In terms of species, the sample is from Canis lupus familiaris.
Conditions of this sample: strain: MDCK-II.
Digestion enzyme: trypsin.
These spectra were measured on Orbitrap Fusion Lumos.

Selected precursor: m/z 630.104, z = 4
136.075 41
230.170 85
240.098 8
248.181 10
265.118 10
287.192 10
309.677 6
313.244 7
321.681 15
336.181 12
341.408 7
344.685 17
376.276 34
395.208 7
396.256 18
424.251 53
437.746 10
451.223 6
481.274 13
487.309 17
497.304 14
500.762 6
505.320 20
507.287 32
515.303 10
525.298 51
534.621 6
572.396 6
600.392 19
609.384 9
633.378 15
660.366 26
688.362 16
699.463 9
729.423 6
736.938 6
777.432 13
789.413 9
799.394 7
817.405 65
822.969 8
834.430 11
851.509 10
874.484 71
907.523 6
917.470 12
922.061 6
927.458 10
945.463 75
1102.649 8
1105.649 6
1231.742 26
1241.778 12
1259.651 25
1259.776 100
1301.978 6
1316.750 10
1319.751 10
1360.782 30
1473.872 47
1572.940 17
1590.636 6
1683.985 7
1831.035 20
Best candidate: [TMT6plex]-GHTYEQVLEK[TMT6plex]PGSQEK[TMT6plex] (0.99)
Formula: C103[13C]12H184N25[15N]3O34
Theoretical neutral mass: 2516.3843 Da
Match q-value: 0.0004
Protein's organism: Canis lupus
Precursor neutral mass: 2516.387 Da
Order taken from the database: G12-S13
Annotated peaks: 136.075 -> Imm-Y, 230.170 -> tag ion, 265.118 -> internal TY, 287.192 -> b1, 344.685 -> b4 2+, 376.276 -> y1, 396.256 -> a2, 424.251 -> b2, 437.746 -> y6 2+, 487.309 -> y2-H2O, 497.304 -> a3, 505.320 -> y2, 507.287 -> b3-H2O, 525.298 -> b3, 600.392 -> internal LEK[TMT6plex], 633.378 -> y3, 660.366 -> a4, 688.362 -> b4, 699.463 -> internal VLEK[TMT6plex], 777.432 -> y5, 789.413 -> a5, 799.394 -> b5-H2O, 817.405 -> b5, 874.484 -> y6, 917.470 -> a6, 927.458 -> b6-H2O, 945.463 -> b6, 1231.742 -> y7, 1360.782 -> y8, 1473.872 -> y9, 1572.940 -> y10